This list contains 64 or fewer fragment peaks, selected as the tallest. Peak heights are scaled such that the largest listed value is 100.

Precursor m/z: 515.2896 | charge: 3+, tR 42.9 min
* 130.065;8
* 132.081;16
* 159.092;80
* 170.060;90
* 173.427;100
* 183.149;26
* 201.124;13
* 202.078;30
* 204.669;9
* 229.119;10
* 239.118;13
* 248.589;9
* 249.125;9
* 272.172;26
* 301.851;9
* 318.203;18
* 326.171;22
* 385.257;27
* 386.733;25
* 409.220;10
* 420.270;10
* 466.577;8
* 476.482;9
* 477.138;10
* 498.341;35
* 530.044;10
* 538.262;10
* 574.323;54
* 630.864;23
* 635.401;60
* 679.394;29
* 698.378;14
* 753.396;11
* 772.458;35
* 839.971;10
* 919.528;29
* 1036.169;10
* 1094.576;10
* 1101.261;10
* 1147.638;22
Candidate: WPIDLFHHLLPR [almost certain]
Mass error: +0.7 ppm | Explained intensity: 53% | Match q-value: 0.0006 | Protein's organism: Salmo salar | Precursor neutral mass: 1542.847 Da | Order not fixed by the main ion series: D4-L5, P11-R12
Interpreted peaks:
- y2, 272.172
- y3, 385.257
- y4, 498.341
- y5, 635.401
- y5++, 318.203
- y6, 772.458
- y6++, 386.733
- y7, 919.528
- y9, 1147.638
- y9++, 574.323
- y10++, 630.864
- y11++, 679.394
- int ID-CO, 201.124
- int ID, 229.119
- int PID, 326.171
- imm. W, 159.092

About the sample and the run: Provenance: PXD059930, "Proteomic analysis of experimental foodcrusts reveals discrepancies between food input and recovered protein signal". The peptides result from digestion with trypsin. Instrument: Orbitrap Fusion; fragmentation: HCD.